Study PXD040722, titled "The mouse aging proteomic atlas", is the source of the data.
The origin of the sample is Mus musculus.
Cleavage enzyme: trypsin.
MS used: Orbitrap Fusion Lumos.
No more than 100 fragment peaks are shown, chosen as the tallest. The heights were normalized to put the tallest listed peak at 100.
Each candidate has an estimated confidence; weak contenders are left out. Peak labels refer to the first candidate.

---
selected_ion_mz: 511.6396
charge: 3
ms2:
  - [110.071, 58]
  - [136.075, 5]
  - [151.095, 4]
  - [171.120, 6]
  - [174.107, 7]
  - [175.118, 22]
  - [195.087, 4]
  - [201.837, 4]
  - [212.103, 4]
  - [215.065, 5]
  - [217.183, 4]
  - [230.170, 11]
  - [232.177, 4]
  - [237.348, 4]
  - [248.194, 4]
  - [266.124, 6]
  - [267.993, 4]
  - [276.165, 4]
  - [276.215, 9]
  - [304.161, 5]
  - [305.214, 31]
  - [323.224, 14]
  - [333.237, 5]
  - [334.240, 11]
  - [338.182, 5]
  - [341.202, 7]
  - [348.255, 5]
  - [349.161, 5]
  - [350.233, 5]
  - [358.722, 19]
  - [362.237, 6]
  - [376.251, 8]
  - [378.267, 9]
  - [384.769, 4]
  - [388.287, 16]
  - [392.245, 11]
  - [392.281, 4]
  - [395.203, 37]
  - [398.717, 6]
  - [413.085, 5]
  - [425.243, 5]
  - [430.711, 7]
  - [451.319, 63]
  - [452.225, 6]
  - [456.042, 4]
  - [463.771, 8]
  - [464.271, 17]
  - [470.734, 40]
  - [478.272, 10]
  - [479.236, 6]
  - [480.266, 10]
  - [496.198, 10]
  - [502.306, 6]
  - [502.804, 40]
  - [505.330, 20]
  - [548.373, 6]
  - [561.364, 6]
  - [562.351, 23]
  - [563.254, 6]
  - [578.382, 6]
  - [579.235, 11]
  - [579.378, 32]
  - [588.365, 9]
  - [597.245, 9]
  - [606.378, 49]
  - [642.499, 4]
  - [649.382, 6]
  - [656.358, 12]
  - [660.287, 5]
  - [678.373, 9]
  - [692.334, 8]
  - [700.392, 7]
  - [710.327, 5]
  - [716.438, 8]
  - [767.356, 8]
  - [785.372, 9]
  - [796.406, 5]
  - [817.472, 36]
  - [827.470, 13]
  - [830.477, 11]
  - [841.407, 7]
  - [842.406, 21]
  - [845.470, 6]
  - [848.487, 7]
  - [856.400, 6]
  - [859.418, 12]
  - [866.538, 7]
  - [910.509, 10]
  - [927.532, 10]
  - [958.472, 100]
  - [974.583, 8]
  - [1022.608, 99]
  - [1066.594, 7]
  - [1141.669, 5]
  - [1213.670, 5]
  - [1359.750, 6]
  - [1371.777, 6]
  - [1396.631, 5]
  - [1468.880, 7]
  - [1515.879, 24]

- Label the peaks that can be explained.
  y1 +K(tmtpro) 451.319
y2 +Q 579.378
y3 +H 716.438
y3(2+) 358.722
y4 +N 830.477
y5 +P 927.532
y5(2+) 464.271
y7 +LT 1141.669
b1 +(tmtpro)-S 392.245
b2 +L 505.330
b3 +T 606.378
b5 +PN 817.472
y2-18 561.364
y2-17 562.351
y5-17 910.509
b3-18 588.365
a3 578.382
int(PNH) 349.161
imm. H 110.071
whole tag 305.214

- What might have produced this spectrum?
  (tmtpro)-SLTPNHQK(tmtpro) (confidence 0.99)

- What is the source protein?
  Caveolae-associated protein 2 (Cavin2, Q63918), residues 274 to 281.

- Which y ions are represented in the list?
  y1, y2, y3, y4, y5 and y7.

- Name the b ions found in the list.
  b1, b2, b3 and b5.